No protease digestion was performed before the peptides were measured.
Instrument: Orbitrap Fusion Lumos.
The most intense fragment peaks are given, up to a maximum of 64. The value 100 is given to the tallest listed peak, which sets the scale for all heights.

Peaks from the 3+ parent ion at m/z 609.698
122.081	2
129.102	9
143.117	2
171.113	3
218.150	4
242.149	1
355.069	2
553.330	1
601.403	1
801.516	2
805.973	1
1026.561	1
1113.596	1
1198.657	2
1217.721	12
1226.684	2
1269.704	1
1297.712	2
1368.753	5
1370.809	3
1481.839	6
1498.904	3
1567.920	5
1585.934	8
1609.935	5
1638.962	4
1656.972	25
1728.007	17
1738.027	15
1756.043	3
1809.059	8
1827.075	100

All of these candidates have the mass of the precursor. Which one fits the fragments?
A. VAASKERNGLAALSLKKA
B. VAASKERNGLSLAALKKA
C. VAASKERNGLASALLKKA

B, that is, VAASKERNGLSLAALKKA.

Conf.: firm
Ion assignments:
143.117: a_2
171.113: b_2
218.150: y_2
242.149: b_3
601.403: y_6
801.516: y_8
1026.561: b_10
1113.596: b_11
1226.684: b_12
1297.712: b_13
1368.753: b_14
1370.809: y_13
1481.839: b_15
1498.904: y_14
1567.920: y_15-H2O
1585.934: y_15
1609.935: b_16
1638.962: y_16-H2O
1656.972: y_16
1728.007: y_17
1738.027: b_17
1827.075: prec